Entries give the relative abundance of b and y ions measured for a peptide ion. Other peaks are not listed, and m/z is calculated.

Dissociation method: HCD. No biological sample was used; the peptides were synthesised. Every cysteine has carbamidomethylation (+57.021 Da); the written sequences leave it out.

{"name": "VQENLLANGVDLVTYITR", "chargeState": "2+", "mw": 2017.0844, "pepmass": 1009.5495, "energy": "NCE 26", "data": {"175.1190": [60, "y1"], "228.1343": [222, "b2"], "276.1666": [182, "y2"], "357.1768": [250, "b3"], "389.2507": [164, "y3"], "471.2198": [100, "b4"], "552.3140": [153, "y4"], "584.3038": [308, "b5"], "653.3617": [407, "y5"], "697.3879": [160, "b6"], "752.4301": [182, "y6"], "768.4250": [109, "b7"], "865.5142": [128, "y7"], "882.4680": [54, "b8"], "980.5411": [357, "y8"], "1038.5579": [56, "b10"], "1079.6095": [105, "y9"], "1136.6310": [457, "y10"], "1250.6740": [694, "y11"], "1321.7111": [999, "y12"], "1434.7952": [518, "y13"], "1547.8792": [76, "y14"], "1661.9221": [75, "y15"], "1790.9647": [78, "y16"]}}

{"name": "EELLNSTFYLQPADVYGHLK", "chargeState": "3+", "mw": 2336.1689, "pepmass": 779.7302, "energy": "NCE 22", "data": {"147.1128": [47, "y1"], "259.0925": [365, "b2"], "372.1765": [296, "b3"], "454.2773": [51, "y4"], "485.2606": [105, "b4"], "500.2665": [695, "y9^2+"], "564.2958": [119, "y10^2+"], "599.3035": [59, "b5"], "617.3406": [51, "y5"], "620.8379": [65, "y11^2+"], "702.3695": [110, "y12^2+"], "775.9037": [207, "y13^2+"], "787.3832": [52, "b7"], "826.4276": [197, "y14^2+"], "831.4359": [104, "y7"], "869.9436": [531, "y15^2+"], "902.4730": [61, "y8"], "926.9650": [963, "y16^2+"], "934.4517": [82, "b8"], "983.5071": [434, "y17^2+"], "999.5258": [999, "y9"], "1039.4969": [86, "b18^2+"], "1040.0491": [235, "y18^2+"], "1097.5150": [124, "b9"], "1127.5844": [117, "y10"], "1210.5990": [58, "b10"], "1338.6576": [47, "b11"]}}

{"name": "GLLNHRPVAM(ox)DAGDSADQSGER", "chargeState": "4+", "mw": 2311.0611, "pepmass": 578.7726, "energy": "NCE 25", "data": {"171.1128": [32, "b2"], "175.1190": [21, "y1"], "288.6404": [13, "y5^2+"], "346.1539": [14, "y6^2+"], "361.1830": [60, "y3"], "448.2150": [111, "y4"], "488.5735": [14, "b14^3+"], "576.2736": [58, "y5"], "579.6055": [999, "b17^3+"], "610.8138": [9, "b11^2+"], "646.3324": [34, "b12^2+"], "674.8431": [13, "b13^2+"], "691.3005": [57, "y6"], "732.3566": [82, "b14^2+"], "775.8726": [103, "b15^2+"], "811.3912": [70, "b16^2+"], "868.9047": [30, "b17^2+"]}}

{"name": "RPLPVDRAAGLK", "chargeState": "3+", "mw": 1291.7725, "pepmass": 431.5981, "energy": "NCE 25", "data": {"147.1128": [217, "y1"], "159.1128": [24, "y3^2+"], "232.6526": [26, "b4^2+"], "254.1611": [13, "b2"], "260.1969": [12, "y2"], "308.2005": [119, "y6^2+"], "317.2183": [5, "y3"], "365.7140": [4, "y7^2+"], "367.2452": [53, "b3"], "388.2554": [5, "y4"], "417.7509": [34, "b7^2+"], "459.2926": [13, "y5"], "463.7745": [37, "y9^2+"], "488.7880": [24, "b9^2+"], "517.2987": [323, "b10^2+"], "520.3166": [12, "y10^2+"], "563.3664": [5, "b5"], "568.8430": [76, "y11^2+"], "573.8408": [999, "b11^2+"], "615.3937": [6, "y6"], "678.3933": [67, "b6"], "730.4206": [8, "y7"], "829.4890": [4, "y8"], "926.5418": [21, "y9"], "1039.6259": [3, "y10"], "1136.6786": [5, "y11"]}}

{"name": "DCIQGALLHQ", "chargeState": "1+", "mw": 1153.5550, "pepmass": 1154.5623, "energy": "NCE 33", "data": {"147.0764": [136, "y1"], "276.0649": [252, "b2"], "284.1353": [999, "y2"], "389.1489": [119, "b3"], "397.2194": [249, "y3"], "510.3035": [180, "y4"], "517.2075": [95, "b4"], "574.2290": [110, "b5"], "581.3406": [65, "y5"], "638.3621": [164, "y6"], "645.2661": [414, "b6"], "758.3502": [272, "b7"], "766.4206": [44, "y7"], "871.4342": [69, "b8"], "879.5047": [35, "y8"], "1008.4931": [106, "b9"], "1039.5353": [36, "y9"]}}

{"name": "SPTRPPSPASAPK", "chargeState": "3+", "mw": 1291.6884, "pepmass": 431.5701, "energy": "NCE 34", "data": {"147.1128": [141, "y1"], "185.0921": [163, "b2"], "221.6241": [42, "b4^2+"], "244.1656": [859, "y2"], "270.1505": [104, "b5^2+"], "285.6659": [310, "y6^2+"], "315.2027": [102, "y3"], "318.6768": [239, "b6^2+"], "329.1819": [9, "y7^2+"], "362.1928": [28, "b7^2+"], "402.2347": [167, "y4"], "410.7192": [14, "b8^2+"], "426.2347": [76, "y9^2+"], "442.2408": [139, "b4"], "446.2378": [111, "b9^2+"], "473.2718": [181, "y5"], "489.7538": [21, "b10^2+"], "504.2853": [129, "y10^2+"], "539.2936": [123, "b5"], "554.8091": [999, "y11^2+"], "570.3246": [369, "y6"], "603.3355": [284, "y12^2+"], "636.3464": [90, "b6"], "657.3566": [45, "y7"], "723.3784": [115, "b7"], "754.4094": [24, "y8"], "851.4622": [108, "y9"], "891.4683": [25, "b9"]}}

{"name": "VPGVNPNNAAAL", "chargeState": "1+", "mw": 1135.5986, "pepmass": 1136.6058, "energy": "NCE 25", "data": {"197.1284": [9, "b2"], "254.1499": [13, "b3"], "353.2183": [12, "b4"], "459.2562": [9, "y5"], "467.2613": [228, "b5"], "564.3140": [44, "b6"], "573.2991": [11, "y6"], "670.3519": [999, "y7"], "678.3569": [154, "b7"], "784.3948": [320, "y8"], "792.3999": [254, "b8"], "863.4370": [505, "b9"], "883.4632": [17, "y9"], "934.4741": [665, "b10"], "940.4847": [116, "y10"], "1005.5112": [730, "b11"], "1037.5375": [423, "y11"]}}

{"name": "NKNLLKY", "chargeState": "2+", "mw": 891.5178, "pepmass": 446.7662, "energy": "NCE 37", "data": {"182.0812": [786, "y1"], "243.1452": [523, "b2"], "310.1761": [999, "y2"], "356.2292": [232, "b6^2+"], "357.1881": [357, "b3"], "389.7447": [71, "y6^2+"], "423.2602": [179, "y3"], "470.2722": [452, "b4"], "536.3442": [73, "y4"], "583.3562": [148, "b5"], "650.3872": [131, "y5"], "778.4822": [67, "y6"]}}

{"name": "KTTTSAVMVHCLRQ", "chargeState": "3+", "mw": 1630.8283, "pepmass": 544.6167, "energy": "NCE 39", "data": {"147.0764": [303, "y1"], "230.1499": [65, "b2"], "303.1775": [110, "y2"], "331.1976": [69, "b3"], "357.1792": [430, "y5^2+"], "406.7134": [48, "y6^2+"], "416.2616": [190, "y3"], "432.2453": [29, "b4"], "460.2495": [56, "b9^2+"], "472.2337": [138, "y7^2+"], "519.2773": [34, "b5"], "521.7679": [88, "y8^2+"], "557.2864": [53, "y9^2+"], "576.2922": [666, "y4"], "590.3144": [128, "b6"], "600.8024": [94, "y10^2+"], "651.3263": [68, "y11^2+"], "689.3828": [153, "b7"], "701.8501": [50, "y12^2+"], "713.3511": [999, "y5"], "752.3740": [41, "y13^2+"], "812.4196": [509, "y6"], "820.4233": [60, "b8"], "919.4918": [23, "b9"], "943.4601": [621, "y7"], "1042.5284": [227, "y8"], "1113.5656": [131, "y9"], "1200.5977": [125, "y10"], "1301.6453": [53, "y11"]}}

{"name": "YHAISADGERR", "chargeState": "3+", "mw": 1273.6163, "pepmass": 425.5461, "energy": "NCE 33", "data": {"166.1137": [94, "y2^2+"], "175.1190": [132, "y1"], "259.1457": [684, "y4^2+"], "301.1295": [434, "b2"], "316.6592": [16, "y5^2+"], "331.2201": [63, "y2"], "352.1777": [26, "y6^2+"], "372.1666": [90, "b3"], "395.6937": [130, "y7^2+"], "408.1878": [3, "b8^2+"], "452.2358": [279, "y8^2+"], "487.7543": [999, "y9^2+"], "517.2841": [54, "y4"], "556.2838": [70, "y10^2+"], "572.2827": [11, "b5"], "632.3110": [12, "y5"], "643.3198": [8, "b6"], "703.3482": [8, "y6"], "758.3468": [7, "b7"], "790.3802": [34, "y7"], "903.4643": [4, "y8"]}}

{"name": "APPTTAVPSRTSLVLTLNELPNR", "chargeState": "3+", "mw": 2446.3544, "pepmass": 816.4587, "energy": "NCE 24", "data": {"169.0972": [378, "b2"], "175.1190": [16, "y1"], "266.1499": [39, "b3"], "289.1619": [7, "y2"], "367.1976": [41, "b4"], "386.2146": [188, "y3"], "428.2378": [6, "y7^2+"], "468.2453": [46, "b5"], "478.7616": [10, "y8^2+"], "499.2987": [84, "y4"], "535.3036": [13, "y9^2+"], "539.2824": [70, "b6"], "540.2958": [17, "b11^2+"], "583.8118": [6, "b12^2+"], "628.3413": [41, "y5"], "638.3508": [126, "b7"], "640.3539": [55, "b13^2+"], "689.8881": [101, "b14^2+"], "742.3842": [184, "y6"], "746.4301": [93, "b15^2+"], "796.9540": [75, "b16^2+"], "853.4960": [41, "b17^2+"], "855.4683": [81, "y7"], "905.5127": [331, "y16^2+"], "910.5175": [19, "b18^2+"], "955.0469": [118, "y17^2+"], "956.5160": [131, "y8"], "975.0388": [46, "b19^2+"], "990.5655": [149, "y18^2+"], "1031.5808": [53, "b20^2+"], "1041.0894": [117, "y19^2+"], "1069.6000": [76, "y9"], "1091.6132": [96, "y20^2+"], "1140.1395": [999, "y21^2+"], "1168.6685": [17, "y10"], "1188.6659": [10, "y22^2+"], "1279.7004": [14, "b13"], "1378.7689": [20, "b14"], "1491.8529": [6, "b15"]}}

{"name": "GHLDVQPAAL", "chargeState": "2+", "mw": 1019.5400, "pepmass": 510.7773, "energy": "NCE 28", "data": {"132.1019": [147, "y1"], "195.0876": [40, "b2"], "203.1390": [218, "y2"], "274.1761": [13, "y3"], "308.1717": [43, "b3"], "325.6665": [235, "b6^2+"], "371.2289": [223, "y4"], "374.1928": [396, "b7^2+"], "409.7114": [190, "b8^2+"], "423.1987": [63, "b4"], "445.2299": [49, "b9^2+"], "499.2875": [5, "y5"], "522.2671": [174, "b5"], "650.3256": [999, "b6"], "747.3784": [13, "b7"], "818.4155": [248, "b8"], "889.4526": [141, "b9"]}}

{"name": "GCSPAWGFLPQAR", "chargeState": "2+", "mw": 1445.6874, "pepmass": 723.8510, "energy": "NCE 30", "data": {"175.1190": [107, "y1"], "218.0594": [80, "b2"], "246.1561": [14, "y2"], "305.0914": [57, "b3"], "471.2674": [602, "y4"], "473.1813": [61, "b5"], "487.7640": [12, "y8^2+"], "571.8089": [303, "y10^2+"], "584.3515": [214, "y5"], "615.3250": [65, "y11^2+"], "659.2606": [54, "b6"], "731.4199": [214, "y6"], "788.4413": [999, "y7"], "974.5207": [601, "y8"], "976.4346": [18, "b9"], "1045.5577": [176, "y9"], "1142.6106": [368, "y10"], "1229.6426": [146, "y11"]}}

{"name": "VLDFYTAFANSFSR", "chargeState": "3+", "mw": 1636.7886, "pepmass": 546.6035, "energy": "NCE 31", "data": {"175.1190": [572, "y1"], "213.1598": [180, "b2"], "328.1867": [261, "b3"], "409.2194": [444, "y3"], "475.2551": [114, "b4"], "496.2514": [512, "y4"], "610.2944": [999, "y5"], "681.3315": [602, "y6"], "810.4033": [122, "b7"], "828.3999": [407, "y7"], "899.4370": [142, "y8"], "1000.4847": [161, "y9"]}}